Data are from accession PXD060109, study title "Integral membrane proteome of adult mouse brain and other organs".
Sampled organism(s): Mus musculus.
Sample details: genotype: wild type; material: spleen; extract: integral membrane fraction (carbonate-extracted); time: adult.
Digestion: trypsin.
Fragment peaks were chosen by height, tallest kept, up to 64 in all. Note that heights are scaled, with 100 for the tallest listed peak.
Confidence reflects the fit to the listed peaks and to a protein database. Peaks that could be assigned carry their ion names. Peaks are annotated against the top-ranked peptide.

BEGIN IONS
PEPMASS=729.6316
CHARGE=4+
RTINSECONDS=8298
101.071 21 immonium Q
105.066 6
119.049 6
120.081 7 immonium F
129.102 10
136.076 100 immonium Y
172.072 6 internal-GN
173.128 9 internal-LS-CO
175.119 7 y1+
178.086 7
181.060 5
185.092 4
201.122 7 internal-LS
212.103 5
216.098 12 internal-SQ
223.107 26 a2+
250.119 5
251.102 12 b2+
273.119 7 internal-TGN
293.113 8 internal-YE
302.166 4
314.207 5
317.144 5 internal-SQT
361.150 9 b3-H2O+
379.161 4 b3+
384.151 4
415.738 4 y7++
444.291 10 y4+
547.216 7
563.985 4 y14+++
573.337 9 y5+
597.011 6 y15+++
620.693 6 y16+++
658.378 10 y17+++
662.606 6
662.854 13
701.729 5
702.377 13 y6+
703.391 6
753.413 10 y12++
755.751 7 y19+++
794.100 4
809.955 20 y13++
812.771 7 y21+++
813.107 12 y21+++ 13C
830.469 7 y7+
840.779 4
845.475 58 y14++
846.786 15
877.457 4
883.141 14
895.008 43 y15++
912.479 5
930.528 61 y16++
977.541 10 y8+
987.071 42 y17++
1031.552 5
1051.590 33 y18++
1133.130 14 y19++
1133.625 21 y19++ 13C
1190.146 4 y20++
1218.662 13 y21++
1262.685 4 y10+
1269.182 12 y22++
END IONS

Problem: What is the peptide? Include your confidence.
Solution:
* YSQTGNYELAVALSRWVFKEEGVLR [0.99]

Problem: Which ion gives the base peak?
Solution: The peak at m/z 136.076 is assigned to immonium Y, which represents the immonium ion of tyrosine.

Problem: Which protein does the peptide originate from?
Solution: Dolichyl-diphosphooligosaccharide--protein glycosyltransferase 48 kDa subunit (Ddost, O54734), residues 268 to 292.

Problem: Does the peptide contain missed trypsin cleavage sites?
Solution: Missed sites: 2, after R15 and K19.